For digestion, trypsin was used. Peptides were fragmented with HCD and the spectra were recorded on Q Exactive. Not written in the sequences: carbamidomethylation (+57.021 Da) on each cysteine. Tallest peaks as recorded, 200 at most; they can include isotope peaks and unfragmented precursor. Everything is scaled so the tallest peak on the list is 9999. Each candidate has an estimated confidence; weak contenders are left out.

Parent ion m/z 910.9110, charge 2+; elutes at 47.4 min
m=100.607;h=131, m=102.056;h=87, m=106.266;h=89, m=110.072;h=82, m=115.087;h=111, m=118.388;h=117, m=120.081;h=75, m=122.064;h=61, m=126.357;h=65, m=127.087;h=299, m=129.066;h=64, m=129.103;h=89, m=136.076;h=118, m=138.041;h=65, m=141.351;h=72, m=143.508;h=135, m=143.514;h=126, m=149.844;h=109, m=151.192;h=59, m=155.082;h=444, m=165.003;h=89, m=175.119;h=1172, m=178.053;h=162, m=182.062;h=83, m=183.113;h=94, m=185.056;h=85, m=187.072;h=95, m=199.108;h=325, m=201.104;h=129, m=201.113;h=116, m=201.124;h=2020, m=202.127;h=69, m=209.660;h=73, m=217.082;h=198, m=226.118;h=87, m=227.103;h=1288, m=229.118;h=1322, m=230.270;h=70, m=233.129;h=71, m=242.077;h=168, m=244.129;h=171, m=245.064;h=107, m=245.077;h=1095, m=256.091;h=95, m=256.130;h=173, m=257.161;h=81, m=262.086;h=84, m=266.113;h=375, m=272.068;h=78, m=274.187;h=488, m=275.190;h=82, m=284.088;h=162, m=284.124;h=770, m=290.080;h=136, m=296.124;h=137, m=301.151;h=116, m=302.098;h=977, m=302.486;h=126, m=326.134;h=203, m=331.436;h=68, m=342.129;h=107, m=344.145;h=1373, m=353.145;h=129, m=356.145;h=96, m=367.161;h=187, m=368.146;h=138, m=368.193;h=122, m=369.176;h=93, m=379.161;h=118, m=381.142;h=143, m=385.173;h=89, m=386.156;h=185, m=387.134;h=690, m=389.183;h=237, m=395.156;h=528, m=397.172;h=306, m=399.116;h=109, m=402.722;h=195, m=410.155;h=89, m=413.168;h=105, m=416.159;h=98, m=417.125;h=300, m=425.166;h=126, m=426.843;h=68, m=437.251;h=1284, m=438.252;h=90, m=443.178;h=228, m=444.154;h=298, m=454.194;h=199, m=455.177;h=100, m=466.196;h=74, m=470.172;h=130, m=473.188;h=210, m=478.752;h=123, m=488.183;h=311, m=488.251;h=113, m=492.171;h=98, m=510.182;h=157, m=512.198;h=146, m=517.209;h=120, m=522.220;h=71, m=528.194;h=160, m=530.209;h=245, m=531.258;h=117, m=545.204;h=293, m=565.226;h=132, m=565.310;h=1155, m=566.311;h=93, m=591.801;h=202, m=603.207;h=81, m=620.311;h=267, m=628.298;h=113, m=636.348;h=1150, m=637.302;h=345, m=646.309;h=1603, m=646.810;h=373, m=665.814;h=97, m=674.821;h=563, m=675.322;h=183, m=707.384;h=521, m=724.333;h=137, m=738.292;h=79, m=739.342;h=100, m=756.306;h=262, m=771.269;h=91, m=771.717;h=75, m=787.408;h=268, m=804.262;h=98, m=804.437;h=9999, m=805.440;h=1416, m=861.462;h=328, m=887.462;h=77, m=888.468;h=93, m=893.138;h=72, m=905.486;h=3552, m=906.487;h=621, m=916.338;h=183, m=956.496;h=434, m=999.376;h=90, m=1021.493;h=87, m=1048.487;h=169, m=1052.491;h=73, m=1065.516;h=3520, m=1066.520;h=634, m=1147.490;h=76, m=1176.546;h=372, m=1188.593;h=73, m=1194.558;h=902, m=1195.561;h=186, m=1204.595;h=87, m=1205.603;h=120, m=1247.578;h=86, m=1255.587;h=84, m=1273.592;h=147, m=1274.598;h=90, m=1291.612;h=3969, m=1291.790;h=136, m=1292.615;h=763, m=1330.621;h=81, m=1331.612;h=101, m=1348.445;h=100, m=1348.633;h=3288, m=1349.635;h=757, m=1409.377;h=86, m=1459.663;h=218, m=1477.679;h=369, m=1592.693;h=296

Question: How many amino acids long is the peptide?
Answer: Number of residues: 16.

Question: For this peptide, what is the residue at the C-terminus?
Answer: R (arginine).

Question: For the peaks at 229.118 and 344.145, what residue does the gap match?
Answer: The peaks are 115.027 apart, matching aspartate (D) with residue mass 115.027.

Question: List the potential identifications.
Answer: DLDEGPECTPAAQYVR
ID confidence: 0.99

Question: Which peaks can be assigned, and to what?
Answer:
ion	m/z
immonium E	102.056
int GP-CO	127.087
immonium Y	136.076
int GP	155.082
y1	175.119
int EG	187.072
int TP	199.108
a2	201.124
a2 isotope	202.127
int DE-CO	217.082
int PE	227.103
b2	229.118
int DE	245.077
y2-NH3	257.161
int CT	262.086
int EGP-H2O	266.113
int EC-H2O	272.068
y2	274.187
y2 isotope	275.190
int DEG-H2O	284.088
int EGP	284.124
int EC	290.080
int DEG	302.098
b3-H2O	326.134
b3	344.145
int PAAQ	368.193
int PEC	387.134
int EGPE	413.168
y3	437.251
y3 isotope	438.252
int GPEC	444.154
b4-H2O	455.177
b4	473.188
int PECT	488.183
b5-H2O	512.198
b5	530.209
int PAAQY	531.258
y4	565.310
y4 isotope	566.311
y5	636.348
y11-H2O++	637.302
y11++	646.309
y11++ isotope	646.810
y12-H2O++	665.814
y12++	674.821
y12++ isotope	675.322
y6	707.384
b7-H2O	738.292
y13++	739.342
b7	756.306
y7-NH3	787.408
y7	804.437
y7 isotope	805.440
y8	905.486
y8 isotope	906.487
b8	916.338
b9-H2O	999.376
y9-NH3	1048.487
y9	1065.516
y9 isotope	1066.520
y10-H2O	1176.546
y10	1194.558
y10 isotope	1195.561
y11-H2O	1273.592
y11-H2O isotope	1274.598
y11	1291.612
y11 isotope	1292.615
y12-H2O	1330.621
y12-NH3	1331.612
y12	1348.633
y12 isotope	1349.635
y13-H2O	1459.663
y13	1477.679
y14	1592.693

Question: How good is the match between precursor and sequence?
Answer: The error is +1.5 ppm relative to the theoretical m/z of 910.9096.

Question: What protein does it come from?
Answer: Desmocollin-3 (DSC3, Q14574), residues 464 to 479.